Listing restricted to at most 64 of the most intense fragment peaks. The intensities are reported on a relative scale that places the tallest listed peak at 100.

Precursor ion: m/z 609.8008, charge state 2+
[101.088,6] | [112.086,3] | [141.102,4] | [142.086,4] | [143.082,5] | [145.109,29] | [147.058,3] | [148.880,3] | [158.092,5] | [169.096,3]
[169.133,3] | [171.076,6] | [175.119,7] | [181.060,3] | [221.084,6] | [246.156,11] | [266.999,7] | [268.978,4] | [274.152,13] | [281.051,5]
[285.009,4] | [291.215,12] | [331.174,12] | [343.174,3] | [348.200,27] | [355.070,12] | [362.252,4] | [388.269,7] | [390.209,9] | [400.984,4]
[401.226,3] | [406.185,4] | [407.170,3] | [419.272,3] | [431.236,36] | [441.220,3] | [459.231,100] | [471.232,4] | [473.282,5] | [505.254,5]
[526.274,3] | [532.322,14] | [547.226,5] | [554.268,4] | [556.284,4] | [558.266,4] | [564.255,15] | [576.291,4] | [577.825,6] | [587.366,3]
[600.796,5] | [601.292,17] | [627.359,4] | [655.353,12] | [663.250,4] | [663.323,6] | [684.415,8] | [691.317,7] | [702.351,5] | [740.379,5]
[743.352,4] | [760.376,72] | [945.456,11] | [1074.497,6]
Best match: [iTRAQ4plex]-EGQPVC[Propionamide]SQR - 90%
Formula: C46[13C]3H83N16[15N]O17S; Monoisotopic mass: 1217.5945 Da; Precursor mass error: -6.1 ppm; Intensity explained: 62%; Cleavages seen: 7 of 8; Protein match: Integrin beta-3 (ITGB3, P05106); Location: 516-524; Order not shown by the fragments: S7-Q8
Peak labels: immonium R-NH3 112.09; whole tag 145.11; y(1)-NH3 158.09; y(1) 175.12; a(1) 246.16; b(1) 274.15; b(2) 331.17; y(3) 390.21; a(3) 431.24; b(3)-H2O 441.22; b(3) 459.23; y(4)-NH3 547.23; b(4) 556.28; y(4) 564.26; precursor-H2O 2+ 600.80; precursor-NH3 2+ 601.29; a(5) 627.36; b(5) 655.35; y(5) 663.32; y(6)-NH3 743.35; y(6) 760.38; y(8) 945.46

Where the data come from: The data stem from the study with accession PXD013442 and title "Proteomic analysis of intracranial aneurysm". Sample: Homo sapiens. Sample conditions: material: brain vessel tissue; groups in itraq mix: control and three intracranial aneurysm subgroups (pooled). Digestion was done with trypsin. Fragmentation: HCD; instrument: LTQ Orbitrap.